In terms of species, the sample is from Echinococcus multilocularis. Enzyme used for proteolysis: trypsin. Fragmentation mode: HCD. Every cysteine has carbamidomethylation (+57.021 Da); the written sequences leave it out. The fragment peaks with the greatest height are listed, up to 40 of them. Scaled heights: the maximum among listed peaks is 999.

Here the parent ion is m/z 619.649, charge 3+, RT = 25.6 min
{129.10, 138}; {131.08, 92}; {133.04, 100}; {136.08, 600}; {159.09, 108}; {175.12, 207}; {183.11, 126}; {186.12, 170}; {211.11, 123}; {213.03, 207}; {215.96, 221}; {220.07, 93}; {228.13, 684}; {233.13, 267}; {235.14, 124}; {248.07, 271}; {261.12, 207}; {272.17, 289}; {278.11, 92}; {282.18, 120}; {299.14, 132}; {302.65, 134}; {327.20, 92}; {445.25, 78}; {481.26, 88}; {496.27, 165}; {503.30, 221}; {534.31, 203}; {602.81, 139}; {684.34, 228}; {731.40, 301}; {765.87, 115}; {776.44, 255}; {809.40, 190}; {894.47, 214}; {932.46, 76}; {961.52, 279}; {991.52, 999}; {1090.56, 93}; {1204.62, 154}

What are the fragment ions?
175.12 [y1 +R] | 272.17 [y2 +P] | 186.12 [y3^2+ +V] | 534.31 [y4 +Y] | 776.44 [y7 +GGK] | 961.52 [y9 +GQ] | 481.26 [y9^2+] | 1090.56 [y10 +E] | 1204.62 [y11 +N] | 602.81 [y11^2+] | 684.34 [y12^2+ +Y] | 765.87 [y13^2+ +Y] | 228.13 [b2 +IN] | 327.20 [b3 +V] | 211.11 [b2-NH3] | 278.11 [int(YN)] | 136.08 [imm Y]

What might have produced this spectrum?
INVYYNEGQGGKYVPR
Estimated probability: 0.99
Alternative assignments: none

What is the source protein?
Tubulin beta-3 chain (TUB-3, Q9NFZ5), residues 47 to 62.

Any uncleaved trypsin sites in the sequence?
1 altogether: after K12.